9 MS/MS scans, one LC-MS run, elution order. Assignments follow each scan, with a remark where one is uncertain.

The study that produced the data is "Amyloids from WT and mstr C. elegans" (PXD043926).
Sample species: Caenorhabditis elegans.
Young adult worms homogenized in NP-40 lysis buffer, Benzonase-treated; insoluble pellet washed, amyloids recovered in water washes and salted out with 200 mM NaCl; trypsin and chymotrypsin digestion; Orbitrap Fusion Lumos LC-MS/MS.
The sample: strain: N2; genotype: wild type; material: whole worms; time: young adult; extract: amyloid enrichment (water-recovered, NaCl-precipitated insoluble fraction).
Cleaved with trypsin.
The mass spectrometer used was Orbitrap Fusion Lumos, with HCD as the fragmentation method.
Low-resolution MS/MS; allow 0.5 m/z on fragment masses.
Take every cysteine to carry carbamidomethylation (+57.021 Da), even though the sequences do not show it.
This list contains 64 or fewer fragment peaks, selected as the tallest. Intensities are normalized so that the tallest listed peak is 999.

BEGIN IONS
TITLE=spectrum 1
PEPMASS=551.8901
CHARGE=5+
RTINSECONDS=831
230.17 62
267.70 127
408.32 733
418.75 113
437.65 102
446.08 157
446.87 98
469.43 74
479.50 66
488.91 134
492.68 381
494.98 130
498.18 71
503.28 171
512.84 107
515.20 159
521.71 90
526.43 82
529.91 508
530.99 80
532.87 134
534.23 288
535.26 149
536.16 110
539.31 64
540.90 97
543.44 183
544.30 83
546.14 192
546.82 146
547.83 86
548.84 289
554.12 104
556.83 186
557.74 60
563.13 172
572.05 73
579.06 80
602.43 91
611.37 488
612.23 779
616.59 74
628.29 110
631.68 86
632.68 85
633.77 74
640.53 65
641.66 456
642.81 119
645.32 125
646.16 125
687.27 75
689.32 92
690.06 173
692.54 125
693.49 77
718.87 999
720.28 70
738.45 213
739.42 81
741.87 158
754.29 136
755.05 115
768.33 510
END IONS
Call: SAREAEKHFGPAPGVPHSHTKPYVR
Match confidence: very likely, 90%
Modified residues: none | Theoretical neutral mass: 2754.4103 Da | Precursor mass error: +1.4 ppm | Share of listed intensity explained: 21% | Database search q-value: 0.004 | Order taken from the database: S1-A5, E6-A12, G14-V15, P16-K21, P22-R25
Assigned peaks:
534.23 → y4
611.37 → y10++
689.32 → y12++ +GV
492.68 → y13+++ +P
515.20 → b5
641.66 → b12++
768.33 → b15++ +PGV
498.18 → b5-NH3

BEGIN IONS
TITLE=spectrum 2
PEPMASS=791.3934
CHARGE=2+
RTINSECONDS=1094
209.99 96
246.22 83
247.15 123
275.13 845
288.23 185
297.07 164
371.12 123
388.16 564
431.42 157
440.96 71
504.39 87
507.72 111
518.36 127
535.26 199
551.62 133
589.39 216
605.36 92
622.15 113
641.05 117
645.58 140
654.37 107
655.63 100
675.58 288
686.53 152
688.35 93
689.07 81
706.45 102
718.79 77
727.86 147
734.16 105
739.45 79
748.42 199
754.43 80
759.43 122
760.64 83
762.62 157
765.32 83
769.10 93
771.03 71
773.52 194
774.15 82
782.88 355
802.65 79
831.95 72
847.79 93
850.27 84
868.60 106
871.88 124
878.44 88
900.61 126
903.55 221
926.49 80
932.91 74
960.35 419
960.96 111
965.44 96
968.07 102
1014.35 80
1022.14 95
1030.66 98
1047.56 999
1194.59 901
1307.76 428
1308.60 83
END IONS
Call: NCLFSGTNVASGKAR
Match confidence: near certain, 99%
Modified residues: only the fixed ones | Theoretical neutral mass: 1580.7729 Da | Precursor mass error: -0.4 ppm | Share of listed intensity explained: 50% | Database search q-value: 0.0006 | Order taken from the database: N1-C2, S5-G6, G12-K13, A14-R15
Assigned peaks:
246.22 → y2 +AR
431.42 → y4 +GK
518.36 → y5 +S
589.39 → y6 +A
688.35 → y7 +V
802.65 → y8 +N
903.55 → y9 +T
1047.56 → y11 +SG
1194.59 → y12 +F
1307.76 → y13 +L
654.37 → y13++
275.13 → b2 +NC
388.16 → b3 +L
535.26 → b4 +F
371.12 → b3-NH3
605.36 → b5-NH3
247.15 → a2
965.44 → a9
1308.60 → y13 13C

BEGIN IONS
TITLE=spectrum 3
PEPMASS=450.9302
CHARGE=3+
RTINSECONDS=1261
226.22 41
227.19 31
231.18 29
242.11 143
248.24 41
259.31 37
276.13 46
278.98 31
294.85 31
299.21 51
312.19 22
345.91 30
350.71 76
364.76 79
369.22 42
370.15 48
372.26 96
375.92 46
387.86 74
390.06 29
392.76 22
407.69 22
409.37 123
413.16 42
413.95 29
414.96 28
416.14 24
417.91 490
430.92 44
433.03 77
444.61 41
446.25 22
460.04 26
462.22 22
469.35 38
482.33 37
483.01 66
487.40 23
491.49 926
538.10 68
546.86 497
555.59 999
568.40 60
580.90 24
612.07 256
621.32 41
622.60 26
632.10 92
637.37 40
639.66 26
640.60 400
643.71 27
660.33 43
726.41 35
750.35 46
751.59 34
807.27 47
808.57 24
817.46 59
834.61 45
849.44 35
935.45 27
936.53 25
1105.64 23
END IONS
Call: AGLQFPVGRLHR
Match confidence: toss-up, 50%
Runners-up: AGLQFPVGRIHR (toss-up, 50%)
Assigned peaks, assuming the first:
312.19 → y2 +HR
369.22 → y6++
834.61 → y7 +P
417.91 → y7++
491.49 → y8++ +F
555.59 → y9++ +Q
612.07 → y10++ +L
640.60 → y11++ +G
242.11 → b3 +AGL
370.15 → b4 +Q
409.37 → y7-NH3++
632.10 → y11-NH3++

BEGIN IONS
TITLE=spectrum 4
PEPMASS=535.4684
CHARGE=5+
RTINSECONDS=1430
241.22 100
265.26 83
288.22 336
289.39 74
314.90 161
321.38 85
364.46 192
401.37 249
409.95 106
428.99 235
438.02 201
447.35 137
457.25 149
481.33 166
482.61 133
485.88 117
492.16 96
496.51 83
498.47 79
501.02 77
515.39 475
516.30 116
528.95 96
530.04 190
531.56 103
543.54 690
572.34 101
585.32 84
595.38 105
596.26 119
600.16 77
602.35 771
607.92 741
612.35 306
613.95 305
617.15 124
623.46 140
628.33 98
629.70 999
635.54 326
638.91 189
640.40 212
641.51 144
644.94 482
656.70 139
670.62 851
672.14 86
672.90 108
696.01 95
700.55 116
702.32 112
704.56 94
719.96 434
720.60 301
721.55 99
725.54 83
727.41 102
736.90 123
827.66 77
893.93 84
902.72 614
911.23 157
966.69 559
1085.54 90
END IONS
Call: KTNHFVEGGDFGNREDQINNLLR
Match confidence: near certain, 99%
Modified residues: none | Theoretical neutral mass: 2672.3055 Da | Precursor mass error: +0.0 ppm | Share of listed intensity explained: 49% | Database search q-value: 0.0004 | Order taken from the database: K1-H4, G12-N13, R14-D16, I18-N19, L22-R23
Assigned peaks:
288.22 → y2 +LR
401.37 → y3 +L
515.39 → y4 +N
481.33 → b4
241.22 → b4++
628.33 → b5 +F
314.90 → b5++
727.41 → b6 +V
364.46 → b6++
428.99 → b7++ +E
485.88 → b9++ +GG
1085.54 → b10 +D
543.54 → b10++
617.15 → b11++ +F
702.32 → b13++ +GN
902.72 → b16++ +RED
602.35 → b16+++
966.69 → b17++ +Q
644.94 → b17+++
720.60 → b19+++ +IN
498.47 → y4-NH3
725.54 → y6-NH3
607.92 → b11-H2O++
516.30 → y4 13C

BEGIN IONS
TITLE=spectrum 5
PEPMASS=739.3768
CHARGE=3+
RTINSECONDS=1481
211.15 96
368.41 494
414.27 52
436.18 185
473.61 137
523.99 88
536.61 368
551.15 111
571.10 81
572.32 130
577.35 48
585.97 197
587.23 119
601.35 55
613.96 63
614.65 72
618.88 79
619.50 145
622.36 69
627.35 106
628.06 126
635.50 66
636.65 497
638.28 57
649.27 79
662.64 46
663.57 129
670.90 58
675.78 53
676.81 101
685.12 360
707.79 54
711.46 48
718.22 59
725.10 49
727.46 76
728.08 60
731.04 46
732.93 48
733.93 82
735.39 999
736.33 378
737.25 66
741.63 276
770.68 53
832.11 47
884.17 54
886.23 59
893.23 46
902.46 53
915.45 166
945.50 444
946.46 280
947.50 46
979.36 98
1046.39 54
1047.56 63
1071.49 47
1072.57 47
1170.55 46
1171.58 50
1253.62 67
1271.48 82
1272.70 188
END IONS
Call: AGMKIGRIEDVTPIPSDCTR
Match confidence: near certain, 99%
Modified residues: only the fixed ones | Theoretical neutral mass: 2215.1089 Da | Precursor mass error: -0.2 ppm | Share of listed intensity explained: 66% | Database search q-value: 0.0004 | Order taken from the database: A1-M3, I5-I8, E9-D10, C18-R20
Assigned peaks:
436.18 → y3 +CTR
551.15 → y4 +D
638.28 → y5 +S
735.39 → y6 +P
368.41 → y6++
945.50 → y8 +PI
473.61 → y8++
1046.39 → y9 +T
523.99 → y9++
915.45 → y16++
979.36 → y17++ +K
414.27 → b8++
1071.49 → b10 +ED
536.61 → b10++
1170.55 → b11 +V
585.97 → b11++
1271.48 → b12 +T
636.65 → b12++
685.12 → b13++ +P
741.63 → b14++ +I
718.22 → y6-NH3
627.35 → b12-H2O++
736.33 → y6 13C
946.46 → y8 13C

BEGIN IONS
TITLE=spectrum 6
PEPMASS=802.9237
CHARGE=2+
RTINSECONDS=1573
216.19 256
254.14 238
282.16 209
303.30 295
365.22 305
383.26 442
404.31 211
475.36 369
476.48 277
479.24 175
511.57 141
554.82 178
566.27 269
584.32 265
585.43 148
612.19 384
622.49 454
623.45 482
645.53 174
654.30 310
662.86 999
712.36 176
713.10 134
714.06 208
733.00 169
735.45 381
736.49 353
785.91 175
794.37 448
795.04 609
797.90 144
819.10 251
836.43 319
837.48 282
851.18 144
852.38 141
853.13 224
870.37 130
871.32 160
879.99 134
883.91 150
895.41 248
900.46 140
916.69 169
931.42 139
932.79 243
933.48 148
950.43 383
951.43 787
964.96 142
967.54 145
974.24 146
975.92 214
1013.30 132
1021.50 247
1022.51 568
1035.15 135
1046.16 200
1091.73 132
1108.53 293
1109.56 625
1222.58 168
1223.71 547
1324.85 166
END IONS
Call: [-17.0265]-QAVTNSANTLFATKR
Match confidence: near certain, 99%
Modified residues: cyclisation to pyroglutamate on the N-terminus | Theoretical neutral mass: 1603.8318 Da | Precursor mass error: +0.6 ppm | Share of listed intensity explained: 36% | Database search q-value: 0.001 | Order taken from the database: Q1-V3, K14-R15
Assigned peaks:
303.30 → y2 +KR
404.31 → y3 +T
475.36 → y4 +A
622.49 → y5 +F
735.45 → y6 +L
836.43 → y7 +T
950.43 → y8 +N
1021.50 → y9 +A
511.57 → y9++
1108.53 → y10 +S
554.82 → y10++
1222.58 → y11 +N
612.19 → y11++
282.16 → b3 +[-17.0265]-QAV
383.26 → b4 +T
584.32 → b6 +NS
870.37 → b9 +ANT
365.22 → b4-H2O
479.24 → b5-H2O
566.27 → b6-H2O
254.14 → a3
794.37 → parent-H2O++

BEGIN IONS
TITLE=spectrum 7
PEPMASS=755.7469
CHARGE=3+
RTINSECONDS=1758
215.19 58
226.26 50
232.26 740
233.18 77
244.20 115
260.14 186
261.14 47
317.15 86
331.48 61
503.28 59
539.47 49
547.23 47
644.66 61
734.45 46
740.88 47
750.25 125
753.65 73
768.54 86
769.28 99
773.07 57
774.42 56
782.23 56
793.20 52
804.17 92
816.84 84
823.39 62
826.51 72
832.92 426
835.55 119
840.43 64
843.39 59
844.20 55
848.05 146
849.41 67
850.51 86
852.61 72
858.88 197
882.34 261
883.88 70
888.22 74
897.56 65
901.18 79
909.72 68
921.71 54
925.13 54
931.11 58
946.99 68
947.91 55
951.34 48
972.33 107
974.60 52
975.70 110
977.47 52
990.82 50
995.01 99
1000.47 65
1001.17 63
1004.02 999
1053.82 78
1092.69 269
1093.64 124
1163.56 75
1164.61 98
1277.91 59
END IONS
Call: CVGGEVGATSALAPKVGPLGLSPK
Match confidence: near certain, 99%
Modified residues: only the fixed ones | Theoretical neutral mass: 2264.2199 Da | Precursor mass error: -0.4 ppm | Share of listed intensity explained: 51% | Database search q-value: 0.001 | Order taken from the database: C1-V2, G4-E5, A8-A13, P14-P18, L19-S22, P23-K24
Assigned peaks:
244.20 → y2 +PK
1092.69 → y11
804.17 → y17++
832.92 → y18++ +G
882.34 → y19++ +V
1004.02 → y22++ +GGE
260.14 → b2 +CV
317.15 → b3 +G
503.28 → b5 +GE
826.51 → b18++
226.26 → y2-H2O
850.51 → y9-NH3
232.26 → a2
768.54 → y8 or y16++
1093.64 → y11 13C

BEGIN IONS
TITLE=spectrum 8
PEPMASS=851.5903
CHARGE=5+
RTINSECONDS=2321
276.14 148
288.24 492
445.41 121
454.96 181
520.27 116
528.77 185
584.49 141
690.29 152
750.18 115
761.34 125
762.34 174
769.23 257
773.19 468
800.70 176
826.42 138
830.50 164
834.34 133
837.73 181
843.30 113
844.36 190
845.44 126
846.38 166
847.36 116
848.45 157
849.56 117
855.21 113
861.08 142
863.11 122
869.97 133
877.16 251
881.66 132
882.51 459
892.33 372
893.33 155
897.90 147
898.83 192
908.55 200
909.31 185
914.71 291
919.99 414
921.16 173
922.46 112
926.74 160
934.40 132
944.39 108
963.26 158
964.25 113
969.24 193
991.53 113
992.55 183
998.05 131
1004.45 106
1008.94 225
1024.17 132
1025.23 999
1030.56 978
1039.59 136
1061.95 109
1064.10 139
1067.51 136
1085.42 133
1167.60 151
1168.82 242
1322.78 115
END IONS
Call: FRCPEAMFQPSFLGM[+15.9949]ESAGIHETSYNSIMKCDIDIR
Match confidence: likely, 80%
Runners-up: FRCPEAMFQPSFLGMESAGIHETSYNSIM[+15.9949]KCDIDIR (long shot, 10%)
Assigned peaks, assuming the first:
288.24 → y2 +IR
690.29 → b5
761.34 → b6 +A
892.33 → b7 +M
1039.59 → b8 +F
520.27 → b8++
1167.60 → b9 +Q
584.49 → b9++
750.18 → b12++ +PSF
908.55 → b15++ +LGM[+15.9949]
276.14 → a2
893.33 → b7 13C

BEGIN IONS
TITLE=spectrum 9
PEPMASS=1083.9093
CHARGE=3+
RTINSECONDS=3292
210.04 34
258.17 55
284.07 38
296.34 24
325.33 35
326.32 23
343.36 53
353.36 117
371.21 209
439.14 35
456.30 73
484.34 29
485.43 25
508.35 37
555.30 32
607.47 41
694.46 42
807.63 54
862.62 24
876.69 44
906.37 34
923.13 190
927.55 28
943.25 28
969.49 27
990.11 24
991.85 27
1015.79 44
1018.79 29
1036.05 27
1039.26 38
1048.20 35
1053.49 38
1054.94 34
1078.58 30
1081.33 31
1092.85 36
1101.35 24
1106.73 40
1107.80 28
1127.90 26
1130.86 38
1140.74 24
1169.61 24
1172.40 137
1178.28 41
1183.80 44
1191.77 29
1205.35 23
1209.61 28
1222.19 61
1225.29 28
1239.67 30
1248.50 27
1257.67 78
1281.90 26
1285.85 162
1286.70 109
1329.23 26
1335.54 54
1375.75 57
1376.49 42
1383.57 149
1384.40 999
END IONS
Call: ISLGLPVGAVMNCADNTGAKNLFVISVYGIR
Match confidence: very likely, 90%
Modified residues: only the fixed ones | Theoretical neutral mass: 3248.7050 Da | Precursor mass error: +0.3 ppm | Share of listed intensity explained: 32% | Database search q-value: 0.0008 | Order taken from the database: I1-G4, P6-V7, G8-V10, N12-D15, N16-L22, F23-V24, Y28-R31
Assigned peaks:
508.35 → y4
607.47 → y5 +V
694.46 → y6 +S
807.63 → y7 +I
1053.49 → y9 +FV
876.69 → y16++
1106.73 → y20++
1172.40 → y21++ +M
1285.85 → y24++ +GAV
923.13 → y26+++ +PV
371.21 → b4
484.34 → b5 +L
353.36 → b4-H2O
1383.57 → b14 or y26++